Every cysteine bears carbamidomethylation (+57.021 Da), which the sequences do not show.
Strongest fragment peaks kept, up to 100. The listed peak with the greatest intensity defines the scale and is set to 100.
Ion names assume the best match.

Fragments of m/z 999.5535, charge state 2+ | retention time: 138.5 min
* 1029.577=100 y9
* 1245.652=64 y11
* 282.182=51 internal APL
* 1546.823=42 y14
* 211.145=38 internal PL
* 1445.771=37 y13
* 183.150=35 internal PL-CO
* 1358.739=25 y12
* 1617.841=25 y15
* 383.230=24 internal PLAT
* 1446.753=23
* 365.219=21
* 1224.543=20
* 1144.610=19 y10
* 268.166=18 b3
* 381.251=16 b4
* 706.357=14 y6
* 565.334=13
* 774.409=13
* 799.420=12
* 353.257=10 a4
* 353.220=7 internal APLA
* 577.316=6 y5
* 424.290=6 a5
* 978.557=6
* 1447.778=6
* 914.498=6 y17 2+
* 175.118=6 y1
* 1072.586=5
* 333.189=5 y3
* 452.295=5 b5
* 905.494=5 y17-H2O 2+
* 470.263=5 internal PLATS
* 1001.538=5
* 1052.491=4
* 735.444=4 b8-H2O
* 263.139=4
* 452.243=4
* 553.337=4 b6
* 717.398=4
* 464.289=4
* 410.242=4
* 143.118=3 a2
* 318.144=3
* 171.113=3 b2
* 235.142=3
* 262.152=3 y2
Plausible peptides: {"VAPLATSITDPLIELMASR": 0.99}
PTMs: none; Formula: C88H152N22O28S; Monoisotopic mass: 1997.0867 Da; Share of listed intensity explained: 79%; Backbone bonds with an ion: 14 of 18; Protein: Pyruvate dehydrogenase complex repressor (Pden_2929, A1B669); Residues: 74-92; Order not fixed by the main ion series: V1-A2, P11-I13, L15-M16

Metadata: The sample is from Paracoccus denitrificans PD1222. Recorded for this sample: strain: PD1222; material: cells; time: mid-exponential phase; extract: SDS lysate, tryptic peptides (SP3). The protease used was trypsin. Run on Q Exactive.